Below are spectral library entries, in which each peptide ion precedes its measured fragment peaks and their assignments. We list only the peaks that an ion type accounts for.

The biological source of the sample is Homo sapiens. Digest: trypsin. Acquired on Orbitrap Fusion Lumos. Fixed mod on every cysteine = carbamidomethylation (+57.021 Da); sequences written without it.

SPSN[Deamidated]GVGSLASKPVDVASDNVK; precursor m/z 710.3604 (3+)
1043.537   100.0 [y10]
157.096   37.5 [a2]
972.996   33.0 [y20²⁺]
793.923   32.6 [y16²⁺]
847.416   29.7 [y8]
185.091   22.3 [b2]
871.968   20.3 [y18²⁺]
633.321   16.8 [y6]
522.271   16.6 [y10²⁺]
732.386   13.8 [y7]
929.481   12.8 [y19²⁺]
946.482   11.6 [y9]
1258.666   11.3 [y12]
681.688   11.1 [y21³⁺ isotope]
515.245   10.3 [a6]
562.279   10.1 [y5]
360.223   10.0 [y3]
543.239   9.8 [b6]
387.150   8.9 [b4]
1329.691   8.8 [y13]
300.117   7.6 [internal-PSN[Deamidated]]
843.455   7.5 [y17²⁺]
272.122   7.2 [b3]
312.154   6.9 [internal-PVD]
1171.637   6.7 [y11]
1025.532   6.7 [y10-H2O]
871.417   6.5 [b10]
681.351   6.4 [y21³⁺]
Chance of being right: 0.99

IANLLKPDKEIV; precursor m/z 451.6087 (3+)
299.171   100.0 [b3]
157.133   96.0 [a2]
700.387   88.2 [y6]
583.309   63.9 [internal-PDKEI]
185.128   46.7 [b2]
470.224   46.1 [internal-PDKE]
828.481   45.8 [y7]
341.181   38.4 [internal-KPD]
231.170   33.9 [y2]
941.563   31.8 [y8]
603.340   28.9 [y5]
341.219   23.8 [internal-NLL]
367.233   23.6 [b7-NH3²⁺]
488.304   22.5 [y4]
584.849   20.6 [y10²⁺]
620.369   20.4 [y11²⁺]
412.256   16.8 [b4]
Chance of being right: 0.99